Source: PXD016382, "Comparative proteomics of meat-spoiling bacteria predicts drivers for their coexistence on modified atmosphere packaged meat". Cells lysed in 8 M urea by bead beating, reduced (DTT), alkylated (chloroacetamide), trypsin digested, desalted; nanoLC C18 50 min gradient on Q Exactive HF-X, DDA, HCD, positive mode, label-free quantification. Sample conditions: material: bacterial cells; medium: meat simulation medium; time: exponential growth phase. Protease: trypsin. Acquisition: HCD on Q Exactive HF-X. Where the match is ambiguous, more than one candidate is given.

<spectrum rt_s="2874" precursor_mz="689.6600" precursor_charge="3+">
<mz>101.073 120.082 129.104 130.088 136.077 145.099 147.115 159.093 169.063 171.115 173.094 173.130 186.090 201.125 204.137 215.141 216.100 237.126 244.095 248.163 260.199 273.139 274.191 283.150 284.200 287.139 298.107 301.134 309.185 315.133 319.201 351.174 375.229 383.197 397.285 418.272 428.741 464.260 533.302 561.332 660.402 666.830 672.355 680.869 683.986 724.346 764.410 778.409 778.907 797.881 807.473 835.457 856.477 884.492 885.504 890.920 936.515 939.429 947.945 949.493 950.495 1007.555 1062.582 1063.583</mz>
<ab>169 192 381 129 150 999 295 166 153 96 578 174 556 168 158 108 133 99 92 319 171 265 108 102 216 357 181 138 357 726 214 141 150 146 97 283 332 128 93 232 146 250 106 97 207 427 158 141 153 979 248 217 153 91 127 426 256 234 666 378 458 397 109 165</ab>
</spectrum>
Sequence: TANWFDADRDDNLDVATK [confident]
Modifications: none | Formula: C88H131N25O33 | Monoisotopic mass: 2065.9341 Da | Precursor mass error: +11.6 ppm | Intensity explained: 52% | Bond coverage: 10 of 17 | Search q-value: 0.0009 | From protein: Thioredoxin family protein (KII88_08845, A0AB35G0Y3) | Protein positions: 51-68 | Order taken from the database: T1-A2, A7-L13
What each peak is: a2 at 145.099, y14++ at 797.881, y16++ at 947.945, b2 at 173.094, internal AN at 186.090, y13++ at 724.346, y15++ at 890.920, y1-H2O at 129.104, b3 at 287.139, y2 at 248.163, y1 at 147.115, y4 at 418.272, internal NW-CO at 273.139, y12++ at 666.830, y16-NH3++ at 939.429, y3 at 319.201, prec-NH3+++ at 683.986, imm(F) at 120.082, y4-NH3++ at 201.125, imm(W) at 159.093, internal NW at 301.134, y1-NH3 at 130.088, internal VA at 171.115, y5 at 533.302